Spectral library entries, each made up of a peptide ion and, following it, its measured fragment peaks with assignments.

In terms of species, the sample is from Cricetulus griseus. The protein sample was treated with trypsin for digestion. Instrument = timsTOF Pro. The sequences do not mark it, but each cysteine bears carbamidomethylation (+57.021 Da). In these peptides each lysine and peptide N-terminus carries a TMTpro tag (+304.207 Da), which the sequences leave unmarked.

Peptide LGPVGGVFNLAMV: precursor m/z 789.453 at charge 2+
120.082:0.80 imm F | 155.096:0.07 | 169.132:0.08 | 173.143:0.03 | 175.091:0.10
185.123:0.04 | 200.141:0.10 int NL-28 | 217.098:0.09 | 228.136:0.04 int NL | 230.170:0.04
245.091:0.03 | 249.127:0.03 y2 | 253.237:0.29 | 257.254:0.32 | 259.264:0.27
262.118:0.08 int FN | 263.278:0.30 | 265.284:0.34 | 313.207:0.04 | 333.190:0.06
367.209:0.05 | 371.241:0.05 | 375.204:0.04 int FNL | 418.295:0.08 b1 | 421.219:0.06
423.199:0.09 | 475.317:0.12 b2 | 643.439:0.10 | 646.388:0.06 | 649.372:0.04
671.439:0.29 b4 | 728.457:0.25 b5 | 785.482:0.95 b6 | 856.556:0.14 a7 | 883.553:0.04
884.551:1.00 b7 | 1031.618:0.27 b8 | 1145.663:0.21 b9 | 1258.750:0.60 b10 | 1312.753:0.05 b11-17
Confidence: 99%

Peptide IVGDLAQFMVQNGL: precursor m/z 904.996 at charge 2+
117.103:0.11 | 120.082:0.84 imm F | 136.067:0.06 | 155.078:0.13 | 169.113:0.12
173.139:0.07 | 181.065:0.09 | 183.136:0.08 | 185.122:0.15 | 189.124:0.08 y2
197.112:0.11 | 199.179:0.06 | 200.108:0.15 | 201.125:0.14 | 203.124:0.12
219.128:0.07 | 253.241:0.65 | 257.256:0.96 | 259.169:0.82 | 263.273:0.76
265.283:0.74 | 287.148:0.12 | 317.173:0.10 | 413.215:0.09 y4-18 | 418.298:0.08 b1
431.224:0.06 y4 | 517.365:0.14 b2 | 532.280:0.06 | 689.412:0.36 b4 | 691.415:0.09
784.426:0.07 | 802.497:0.57 b5 | 827.397:0.14 | 839.955:0.09 | 873.535:1.00 b6
1001.598:0.68 b7 | 1148.662:0.89 b8 | 1279.695:0.14 b9 | 1620.846:0.08 | 1760.031:0.09
Confidence: 99%